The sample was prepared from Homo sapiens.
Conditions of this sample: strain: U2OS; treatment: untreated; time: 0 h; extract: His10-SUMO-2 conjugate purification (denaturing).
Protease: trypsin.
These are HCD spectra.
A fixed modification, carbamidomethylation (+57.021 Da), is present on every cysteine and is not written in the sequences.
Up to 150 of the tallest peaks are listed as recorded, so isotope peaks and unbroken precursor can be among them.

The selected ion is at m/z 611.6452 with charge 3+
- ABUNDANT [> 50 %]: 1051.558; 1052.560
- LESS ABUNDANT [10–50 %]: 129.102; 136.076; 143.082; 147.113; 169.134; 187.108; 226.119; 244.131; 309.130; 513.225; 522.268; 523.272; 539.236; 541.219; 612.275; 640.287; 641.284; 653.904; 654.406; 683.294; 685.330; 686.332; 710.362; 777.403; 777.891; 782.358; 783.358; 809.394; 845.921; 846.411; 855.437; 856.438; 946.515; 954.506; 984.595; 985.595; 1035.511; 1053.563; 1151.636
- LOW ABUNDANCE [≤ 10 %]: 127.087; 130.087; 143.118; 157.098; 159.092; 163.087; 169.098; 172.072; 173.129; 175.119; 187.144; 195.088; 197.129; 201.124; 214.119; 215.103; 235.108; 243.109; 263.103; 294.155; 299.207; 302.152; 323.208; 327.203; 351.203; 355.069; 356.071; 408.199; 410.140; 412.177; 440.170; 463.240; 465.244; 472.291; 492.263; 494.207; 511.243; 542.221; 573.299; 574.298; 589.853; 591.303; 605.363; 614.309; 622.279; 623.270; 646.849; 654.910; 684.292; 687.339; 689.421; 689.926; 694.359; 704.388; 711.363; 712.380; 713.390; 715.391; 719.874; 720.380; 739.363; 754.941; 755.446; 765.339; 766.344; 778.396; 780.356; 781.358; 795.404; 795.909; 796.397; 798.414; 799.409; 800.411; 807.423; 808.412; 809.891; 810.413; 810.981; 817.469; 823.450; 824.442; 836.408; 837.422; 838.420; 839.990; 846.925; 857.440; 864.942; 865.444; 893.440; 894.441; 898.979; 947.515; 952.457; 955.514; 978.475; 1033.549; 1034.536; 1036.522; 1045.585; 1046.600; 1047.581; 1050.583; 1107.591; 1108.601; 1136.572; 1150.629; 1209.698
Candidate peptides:
1. [Carbamyl]-VTMNGHVPVGLYGNGFK (confidence 0.99)
PTMs: carbamylation on the N-terminus
Elemental formula: C82H125N23O23S
Precursor error: +5.4 ppm
Intensity explained: 50%
Neutral mass: 1831.914 Da
Residues the ladder does not order: M3-H6, G15-F16
Annotation: y_1+ 147.113, y_3+ 351.203, y_4+ 465.244, y_5+ 522.268, y_6+ 685.330, y_7+ 798.414, y_8+ 855.437, y_9+ 954.506, y_10+ 1051.558, y_11+ 1150.629, y_15++ 795.404, y_16++ 845.921, b_1+ 143.082, b_2+ 244.131, b_6+ 683.294, b_7+ 782.358, b_9+ 978.475, b_10+ 1035.511, y_1-H2O+ 129.102, y_1-NH3+ 130.087, y_10-NH3+ 1034.536, b_2-H2O+ 226.119, b_7-NH3+ 765.339, internal VG 157.098, internal VP-CO 169.134, internal NG 172.072, internal GH 195.088, internal VP 197.129, internal GHV 294.155, internal NGH 309.130, internal NGHV 408.199, internal MNGH 440.170, Imm-Y 136.076, y_5+ iso1 523.272, b_6+ iso1 684.292, y_6+ iso1 686.332, y_6+ iso2 687.339, b_7+ iso1 783.358, y_15++ iso1 795.909, y_8+ iso1 856.438, y_8+ iso2 857.440, y_9+ iso1 955.514, b_10+ iso1 1036.522, y_10+ iso1 1052.560, y_10+ iso2 1053.563, y_11+ iso1 1151.636